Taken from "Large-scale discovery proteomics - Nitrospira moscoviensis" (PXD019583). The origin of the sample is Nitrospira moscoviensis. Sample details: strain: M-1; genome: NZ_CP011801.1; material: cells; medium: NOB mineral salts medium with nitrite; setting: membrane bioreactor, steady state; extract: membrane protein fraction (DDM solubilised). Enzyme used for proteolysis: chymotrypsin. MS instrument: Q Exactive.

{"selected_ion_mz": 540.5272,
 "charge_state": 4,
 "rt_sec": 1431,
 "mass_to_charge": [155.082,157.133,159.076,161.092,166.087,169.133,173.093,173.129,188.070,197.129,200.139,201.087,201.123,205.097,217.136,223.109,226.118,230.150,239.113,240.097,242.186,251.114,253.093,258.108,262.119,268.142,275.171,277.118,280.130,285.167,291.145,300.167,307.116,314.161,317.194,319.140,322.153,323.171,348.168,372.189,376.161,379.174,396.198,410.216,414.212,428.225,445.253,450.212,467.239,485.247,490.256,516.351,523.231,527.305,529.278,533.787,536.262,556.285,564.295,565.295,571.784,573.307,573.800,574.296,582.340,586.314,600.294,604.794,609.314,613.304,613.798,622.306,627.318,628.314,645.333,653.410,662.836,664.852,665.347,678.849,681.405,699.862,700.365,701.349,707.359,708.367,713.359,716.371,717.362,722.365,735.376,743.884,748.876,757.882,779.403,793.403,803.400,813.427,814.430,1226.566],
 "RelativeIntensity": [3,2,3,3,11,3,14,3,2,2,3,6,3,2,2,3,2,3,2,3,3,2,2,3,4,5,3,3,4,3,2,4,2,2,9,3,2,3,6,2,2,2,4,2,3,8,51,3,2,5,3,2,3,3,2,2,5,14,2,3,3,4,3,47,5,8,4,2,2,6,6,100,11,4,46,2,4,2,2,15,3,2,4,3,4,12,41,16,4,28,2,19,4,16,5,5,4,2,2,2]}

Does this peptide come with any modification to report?
No, none.

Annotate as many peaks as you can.
155.08 = b2-H2O, 159.08 = internal AS, 161.09 = y2, 173.09 = b2, 173.13 = internal LS-CO, 201.09 = internal AE, 201.12 = internal LS, 240.10 = internal EQ-H2O, 258.11 = internal EQ, 285.17 = internal QR, 300.17 = y3-NH3, 314.16 = y6-H2O^2+, 317.19 = y3, 323.17 = y6^2+, 396.20 = internal EQR-H2O, 414.21 = internal EQR, 428.23 = y4-NH3, 445.25 = y4, 485.25 = b9-NH3^2+, 529.28 = b10^2+, 556.29 = y5-H2O, 574.30 = y5, 613.30 = b12-H2O^2+, 613.80 = b12-NH3^2+, 622.31 = b12^2+, 627.32 = y6-H2O, 645.33 = y6, 678.85 = b13^2+, 713.36 = b14-H2O^2+, 716.37 = y7, 722.37 = b14^2+, 748.88 = b15-H2O^2+, 757.88 = b15^2+, 779.40 = y15^2+, 793.40 = b16^2+, 803.40 = y8

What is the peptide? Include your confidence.
1. TASGERDRLAADLSAAEQRAA - 0.99

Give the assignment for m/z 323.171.
The signal at m/z 323.171 is annotated y6^2+: the last 6 residues (AEQRAA), charge 2+.